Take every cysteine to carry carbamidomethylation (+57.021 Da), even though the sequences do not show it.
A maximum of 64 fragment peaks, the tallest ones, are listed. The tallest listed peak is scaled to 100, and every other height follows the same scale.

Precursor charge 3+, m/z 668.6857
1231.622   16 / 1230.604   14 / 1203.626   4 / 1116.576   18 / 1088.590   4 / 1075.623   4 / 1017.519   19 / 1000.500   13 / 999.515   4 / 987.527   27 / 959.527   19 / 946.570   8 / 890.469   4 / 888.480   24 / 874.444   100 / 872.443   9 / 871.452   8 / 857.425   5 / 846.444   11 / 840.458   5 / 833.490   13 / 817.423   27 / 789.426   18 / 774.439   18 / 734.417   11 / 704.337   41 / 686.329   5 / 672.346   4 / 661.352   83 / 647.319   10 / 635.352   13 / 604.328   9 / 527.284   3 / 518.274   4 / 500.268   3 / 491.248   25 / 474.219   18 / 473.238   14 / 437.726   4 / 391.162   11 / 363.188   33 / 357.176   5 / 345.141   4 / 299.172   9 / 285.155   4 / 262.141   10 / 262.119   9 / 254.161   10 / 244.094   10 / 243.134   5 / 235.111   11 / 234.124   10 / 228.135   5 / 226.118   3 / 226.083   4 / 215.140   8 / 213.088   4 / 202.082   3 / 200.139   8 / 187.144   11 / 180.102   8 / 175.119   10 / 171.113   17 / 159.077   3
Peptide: RPYTEGLGLENLGIQTDK
Probability correct: 99%
Not ruled out: none
Mods: none; Elemental formula: C87H142N24O30; Theoretical neutral mass: 2003.0324 Da; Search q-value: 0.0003; Protein match: Dihydrolipoyl dehydrogenase (LPD, B8LBI2); Position in protein: 276-293
Peak assignments:
1231.622   16 unassigned / 1230.604   14 b11 / 1203.626   4 unassigned / 1116.576   18 b10 / 1088.590   4 unassigned / 1075.623   4 unassigned / 1017.519   19 y9 / 1000.500   13 y9-NH3 / 999.515   4 y9-H2O / 987.527   27 b9 / 959.527   19 a9 / 946.570   8 unassigned / 890.469   4 unassigned / 888.480   24 y8 / 874.444   100 b8 / 872.443   9 unassigned / 871.452   8 y8-NH3 / 857.425   5 b8-NH3 / 846.444   11 a8 / 840.458   5 unassigned / 833.490   13 unassigned / 817.423   27 b7 / 789.426   18 a7 / 774.439   18 y7 / 734.417   11 unassigned / 704.337   41 b6 / 686.329   5 b6-H2O / 672.346   4 b12++ / 661.352   83 y6 / 647.319   10 b5 / 635.352   13 unassigned / 604.328   9 y5 / 527.284   3 unassigned / 518.274   4 b4 / 500.268   3 b4-H2O / 491.248   25 y4 / 474.219   18 y4-NH3 / 473.238   14 y4-H2O / 437.726   4 b8++ / 391.162   11 unassigned / 363.188   33 y3 / 357.176   5 int. LEN / 345.141   4 int. QTD / 299.172   9 int. GIQ / 285.155   4 int. NLG / 262.141   10 y2 / 262.119   9 unassigned / 254.161   10 b2 / 244.094   10 int. EN / 243.134   5 int. LE / 235.111   11 unassigned / 234.124   10 unassigned / 228.135   5 int. NL / 226.118   3 unassigned / 226.083   4 int. EN-H2O / 215.140   8 int. LE-CO / 213.088   4 unassigned / 202.082   3 unassigned / 200.139   8 int. NL-CO / 187.144   11 unassigned / 180.102   8 unassigned / 175.119   10 unassigned / 171.113   17 int. GL / 159.077   3 unassigned

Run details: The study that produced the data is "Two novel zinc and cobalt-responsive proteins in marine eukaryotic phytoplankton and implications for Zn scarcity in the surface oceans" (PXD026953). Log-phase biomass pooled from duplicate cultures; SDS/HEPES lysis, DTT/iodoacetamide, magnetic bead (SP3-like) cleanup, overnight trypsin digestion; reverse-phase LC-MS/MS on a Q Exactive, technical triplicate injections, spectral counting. Experimental condition: organism: Thalassiosira pseudonana; strain: CCMP1335; material: whole cells; treatment: cobalt added (no zinc); time: log phase; medium: EDTA-buffered trace metal seawater medium. Digestion enzyme: trypsin. Recorded on Q Exactive.